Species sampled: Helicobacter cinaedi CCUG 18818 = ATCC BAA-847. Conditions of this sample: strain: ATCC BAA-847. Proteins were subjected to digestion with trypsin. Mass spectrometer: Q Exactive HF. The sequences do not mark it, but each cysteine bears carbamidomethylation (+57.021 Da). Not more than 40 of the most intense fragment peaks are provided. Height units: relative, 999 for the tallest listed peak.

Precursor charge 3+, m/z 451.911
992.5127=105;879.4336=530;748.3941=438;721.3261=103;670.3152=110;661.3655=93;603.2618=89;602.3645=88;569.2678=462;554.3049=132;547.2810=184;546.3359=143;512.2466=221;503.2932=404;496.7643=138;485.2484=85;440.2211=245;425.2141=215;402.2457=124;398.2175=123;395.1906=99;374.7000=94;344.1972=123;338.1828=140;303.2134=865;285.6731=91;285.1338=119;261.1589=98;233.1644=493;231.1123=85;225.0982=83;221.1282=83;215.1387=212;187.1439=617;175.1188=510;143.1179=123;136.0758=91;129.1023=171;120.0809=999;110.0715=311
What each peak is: 175.1188: y1 | 303.2134: y2 | 546.3359: y4 | 661.3655: y5 | 748.3941: y6 | 374.7000: y6 2+ | 879.4336: y7 | 440.2211: y7 2+ | 992.5127: y8 | 496.7643: y8 2+ | 547.2810: y9 2+ | 261.1589: b2 | 344.1972: b3-H2O | 233.1644: a2 | 187.1439: TL-CO internal | 215.1387: TL internal | 120.0809: F immonium
Peptide matches:
1) LFTLMSDKDKR, probability 0.99
Modified residues: none
Intensity explained: 62%
Order taken from the database: L1-F2, K8-D9
Likely interfering peptide: LFHSLSTGSSYR (3+), giving 338.1828: y2 | 398.2175: b3 | 425.2141: y3 | 485.2484: b4 | 512.2466: y4 | 569.2678: y5 | 670.3152: y6